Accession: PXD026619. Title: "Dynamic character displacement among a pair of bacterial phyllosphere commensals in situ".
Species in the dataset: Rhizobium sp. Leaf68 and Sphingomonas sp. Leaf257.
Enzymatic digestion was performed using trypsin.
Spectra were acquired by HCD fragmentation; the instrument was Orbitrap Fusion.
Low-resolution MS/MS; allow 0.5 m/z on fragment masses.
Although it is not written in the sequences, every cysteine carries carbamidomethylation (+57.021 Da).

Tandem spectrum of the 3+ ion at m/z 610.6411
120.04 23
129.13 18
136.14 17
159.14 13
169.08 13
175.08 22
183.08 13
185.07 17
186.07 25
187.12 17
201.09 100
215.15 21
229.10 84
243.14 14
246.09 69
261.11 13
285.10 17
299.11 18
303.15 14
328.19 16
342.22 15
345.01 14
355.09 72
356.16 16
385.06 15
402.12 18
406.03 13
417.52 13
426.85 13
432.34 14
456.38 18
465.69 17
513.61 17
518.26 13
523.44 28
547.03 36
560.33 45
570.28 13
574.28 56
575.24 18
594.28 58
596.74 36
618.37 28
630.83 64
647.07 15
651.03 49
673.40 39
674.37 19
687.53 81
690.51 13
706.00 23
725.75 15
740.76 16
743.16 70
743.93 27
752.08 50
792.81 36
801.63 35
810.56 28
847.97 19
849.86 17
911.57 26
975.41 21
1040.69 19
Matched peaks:
175.08	y1
560.33	y5
673.40	y6
810.56	y7
911.57	y8
456.38	y8^2+
1040.69	y9
594.28	y10^2+
651.03	y11^2+
743.16	y13^2+
849.86	y15^2+
402.12	b4
706.00	y12-H2O^2+
328.19	b3-NH3
570.28	b10-H2O^2+
246.09	b2 or y2
792.81	y14^2+ or b14^2+
120.04	immonium F
159.14	immonium W
674.37	y6 isotope
Possible peptides:
#1 MNVGQIFETHLGWAAR (almost certain, 99%)
Modifications: none
Molecular formula: C82H124N24O22S
Calculated monoisotopic mass: 1828.9043 Da
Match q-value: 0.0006
Observed mass: 1828.901 Da